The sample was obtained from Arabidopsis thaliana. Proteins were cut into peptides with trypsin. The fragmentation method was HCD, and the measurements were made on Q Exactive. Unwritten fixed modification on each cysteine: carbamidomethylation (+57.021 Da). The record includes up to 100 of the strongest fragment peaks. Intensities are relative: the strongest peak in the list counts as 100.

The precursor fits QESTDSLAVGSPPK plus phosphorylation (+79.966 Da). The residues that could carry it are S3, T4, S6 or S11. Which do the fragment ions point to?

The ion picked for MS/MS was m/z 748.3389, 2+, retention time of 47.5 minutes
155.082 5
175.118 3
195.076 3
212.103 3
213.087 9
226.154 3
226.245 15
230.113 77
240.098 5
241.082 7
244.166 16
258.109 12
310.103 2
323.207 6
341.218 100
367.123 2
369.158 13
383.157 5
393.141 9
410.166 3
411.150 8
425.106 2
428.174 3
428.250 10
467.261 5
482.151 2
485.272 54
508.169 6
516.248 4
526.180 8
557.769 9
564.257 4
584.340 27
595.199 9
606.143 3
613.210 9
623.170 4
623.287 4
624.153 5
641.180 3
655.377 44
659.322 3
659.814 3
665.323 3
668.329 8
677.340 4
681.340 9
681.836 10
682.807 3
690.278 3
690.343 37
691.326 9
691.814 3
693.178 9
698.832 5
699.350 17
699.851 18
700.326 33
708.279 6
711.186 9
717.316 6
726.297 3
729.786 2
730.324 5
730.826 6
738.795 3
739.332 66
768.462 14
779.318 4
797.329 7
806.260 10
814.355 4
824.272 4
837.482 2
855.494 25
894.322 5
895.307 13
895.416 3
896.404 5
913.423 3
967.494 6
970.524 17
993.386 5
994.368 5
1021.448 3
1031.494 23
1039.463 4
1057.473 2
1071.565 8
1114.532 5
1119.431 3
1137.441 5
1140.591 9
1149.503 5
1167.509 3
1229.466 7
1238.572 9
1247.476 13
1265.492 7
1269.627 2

Take b3 at 425.106 and y11 at 1071.565: this evidence fits S3 and not T4. Evidence: y9 at 855.494, y10 at 970.524 and y11 at 1071.565. Fits S3. Does not fit S6. S3 fits y5 at 485.272, y6 at 584.340 and y7 at 655.377; the alternative, S11, fails to. QES(ph)TDSLAVGSPPK, with S3 as the site.

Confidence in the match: 99%
Peaks accounted for: y2 at 244.166, y3 at 341.218, y4 at 428.250, y5 at 485.272, y6 at 584.340, y7 at 655.377, y8 at 768.462, y9 at 855.494, y10 at 970.524, y11 at 1071.565, y12 at 1238.572, b2 at 258.109, b3 at 425.106, b5 at 641.180, y2-H2O at 226.154, y3-H2O at 323.207, y5-H2O at 467.261, y9-H2O at 837.482, y12-H3PO4 at 1140.591, y13-H3PO4 at 1269.627, b2-H2O at 240.098, b2-NH3 at 241.082, b4-H3PO4 at 428.174, b5-H2O at 623.170, b5-NH3 at 624.153, b6-NH3 at 711.186, b7-NH3 at 824.272, b8-H3PO4 at 814.355, b8-H2O at 894.322, b8-NH3 at 895.307, b9-H3PO4 at 913.423, b9-H2O at 993.386, b9-NH3 at 994.368, b11-H3PO4 at 1057.473, b11-H2O at 1137.441, a2 at 230.113, precursor-H3PO4++ at 699.350, precursor-H2O++ at 739.332, precursor-H3PO4++ isotope at 699.851